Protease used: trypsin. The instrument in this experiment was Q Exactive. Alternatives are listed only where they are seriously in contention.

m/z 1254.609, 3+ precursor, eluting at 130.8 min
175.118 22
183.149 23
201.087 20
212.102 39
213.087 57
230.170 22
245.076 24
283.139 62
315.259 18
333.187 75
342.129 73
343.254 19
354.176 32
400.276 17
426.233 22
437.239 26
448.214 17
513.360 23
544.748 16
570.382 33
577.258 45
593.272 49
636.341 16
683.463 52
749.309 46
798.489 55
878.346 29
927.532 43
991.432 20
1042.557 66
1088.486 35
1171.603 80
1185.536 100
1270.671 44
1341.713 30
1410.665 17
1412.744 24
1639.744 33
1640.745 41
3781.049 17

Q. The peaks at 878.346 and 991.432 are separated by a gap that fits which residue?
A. Peak-to-peak difference 113.086; matches leucine or isoleucine (L/I), residue mass 113.084.

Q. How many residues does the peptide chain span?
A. 34 residues.

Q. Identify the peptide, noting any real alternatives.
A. [+229.1629]-LGLGIDEDEVAAEEPNAAVPDEIPPLEGDEDASR [99%]

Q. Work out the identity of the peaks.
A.
ion	m/z
y(1)	175.118
int. AE	201.087
int. PN	212.102
int. PD	213.087
cleaved tag	230.170
int. DE	245.076
int. PNA	283.139
a(1)	315.259
y(3)	333.187
int. PDE	342.129
b(1)	343.254
int. PNAA	354.176
b(2)	400.276
int. EIPP	437.239
y(4)	448.214
b(3)	513.360
y(10)^2+	544.748
b(4)	570.382
y(5)	577.258
y(11)^2+	593.272
b(5)	683.463
y(7)	749.309
b(6)	798.489
y(8)	878.346
b(7)	927.532
y(9)	991.432
b(8)	1042.557
y(10)	1088.486
b(9)	1171.603
y(11)	1185.536
b(10)	1270.671
b(11)	1341.713
b(12)	1412.744
y(15)	1639.744
y(15) M+1	1640.745

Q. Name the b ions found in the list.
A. b1, b2, b3, b4, b5, b6, b7, b8, b9, b10, b11 and b12.

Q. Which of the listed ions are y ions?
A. y1, y3, y4, y5, y7, y8, y9, y10, y11 and y15.